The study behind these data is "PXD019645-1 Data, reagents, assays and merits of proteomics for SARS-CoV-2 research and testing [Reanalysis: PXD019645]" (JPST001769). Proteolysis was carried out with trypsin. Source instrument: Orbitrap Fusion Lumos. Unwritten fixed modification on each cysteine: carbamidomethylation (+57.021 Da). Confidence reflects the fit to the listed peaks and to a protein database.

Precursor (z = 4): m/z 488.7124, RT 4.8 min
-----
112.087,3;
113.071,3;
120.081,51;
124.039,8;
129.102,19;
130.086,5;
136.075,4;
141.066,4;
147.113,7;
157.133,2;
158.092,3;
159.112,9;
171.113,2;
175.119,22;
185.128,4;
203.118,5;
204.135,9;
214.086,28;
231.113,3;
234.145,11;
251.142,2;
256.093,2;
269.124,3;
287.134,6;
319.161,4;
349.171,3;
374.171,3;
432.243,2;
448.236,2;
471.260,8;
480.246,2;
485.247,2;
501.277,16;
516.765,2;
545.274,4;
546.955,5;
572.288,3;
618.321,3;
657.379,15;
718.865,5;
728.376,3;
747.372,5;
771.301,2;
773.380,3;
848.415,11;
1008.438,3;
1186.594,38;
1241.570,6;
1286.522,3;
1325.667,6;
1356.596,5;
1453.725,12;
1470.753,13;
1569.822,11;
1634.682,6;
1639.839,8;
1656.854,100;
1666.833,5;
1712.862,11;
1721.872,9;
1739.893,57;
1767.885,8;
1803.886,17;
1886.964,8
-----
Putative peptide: LGM[Oxidation]DYDGRPHCGLDDSK
ID confidence: 0.90
Elemental formula: C79H122N24O30S2; Precursor error: +0.2 ppm; Intensity explained: 11%; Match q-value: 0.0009
Assigned peaks:
m/z 129.102: y(1)-H2O
m/z 234.145: y(2)
m/z 147.113: y(1)
m/z 1634.682: y(14)
m/z 1241.570: y(11)
m/z 1356.596: y(12)
m/z 130.086: y(1)-NH3
m/z 136.075: imm. Y
m/z 349.171: y(3)
m/z 112.087: imm. R-NH3
m/z 171.113: b(2)